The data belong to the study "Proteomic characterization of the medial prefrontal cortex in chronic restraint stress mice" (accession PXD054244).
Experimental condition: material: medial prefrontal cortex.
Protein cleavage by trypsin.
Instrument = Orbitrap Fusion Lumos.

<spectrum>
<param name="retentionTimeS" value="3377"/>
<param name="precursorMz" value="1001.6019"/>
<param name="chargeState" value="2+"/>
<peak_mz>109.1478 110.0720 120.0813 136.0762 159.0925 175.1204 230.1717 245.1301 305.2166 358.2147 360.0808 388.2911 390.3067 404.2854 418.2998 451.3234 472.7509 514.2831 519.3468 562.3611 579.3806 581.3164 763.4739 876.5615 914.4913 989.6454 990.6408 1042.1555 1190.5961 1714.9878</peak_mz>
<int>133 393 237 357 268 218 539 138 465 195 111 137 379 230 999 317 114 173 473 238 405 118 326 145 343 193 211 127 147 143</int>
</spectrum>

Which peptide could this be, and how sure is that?
[+304.2071]-LTPFILVGYDQK[+304.2071]
Assignment confidence: almost certain

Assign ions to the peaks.
b1 418.2998
b2 519.3468
tag ion 305.2166
y2 579.3806
a1 390.3067
imm(Y) 136.0762
y5 914.4913
b4 763.4739
y1 451.3234
y2-NH3 562.3611
imm(F) 120.0813
b6 isotope 990.6408
int(PFI) 358.2147
b6 989.6454
b5 876.5615
int(PF) 245.1301

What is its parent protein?
Carbonic anhydrase 4 (Ca4, Q64444), residues 66 to 77; it is shared, with other genes numbering 1.